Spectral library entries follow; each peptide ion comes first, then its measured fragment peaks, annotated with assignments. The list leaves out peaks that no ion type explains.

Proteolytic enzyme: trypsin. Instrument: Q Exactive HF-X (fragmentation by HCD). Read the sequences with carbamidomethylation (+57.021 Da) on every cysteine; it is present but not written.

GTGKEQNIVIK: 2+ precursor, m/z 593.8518
129.104	100	y1-H2O
130.088	37	y1-NH3
131.083	9	a2
147.115	87	y1
159.079	20	b2
242.190	9	y2-H2O
260.201	71	y2
359.270	21	y3
414.720	13	b8 2+
473.242	9	b5
486.306	12	y8 2+
514.816	30	y9 2+
584.848	36	prec-H2O 2+
714.466	40	y6
715.340	25	b7
828.429	32	b8
843.506	39	y7
927.505	29	b9
1040.593	10	b10
Estimated confidence: 0.99

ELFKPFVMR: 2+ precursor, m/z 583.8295
102.057	1	a1
120.083	19	imm F
175.122	7	y1
215.142	28	a2
225.127	5	b2-H2O
243.137	22	b2
245.132	2	internal PF
276.174	24	internal FK
289.136	1	y2-NH3
306.163	2	y2
325.184	4	y5 2+
344.201	3	internal PFV
380.718	1	y6-NH3 2+
389.230	8	y6 2+
390.207	2	b3
405.233	2	y3
462.765	3	y7 2+
519.310	3	y8 2+
552.302	3	y4
574.826	21	prec-H2O 2+
632.333	3	y5-NH3
649.358	100	y5
777.455	15	y6
924.524	17	y7
Estimated confidence: 0.99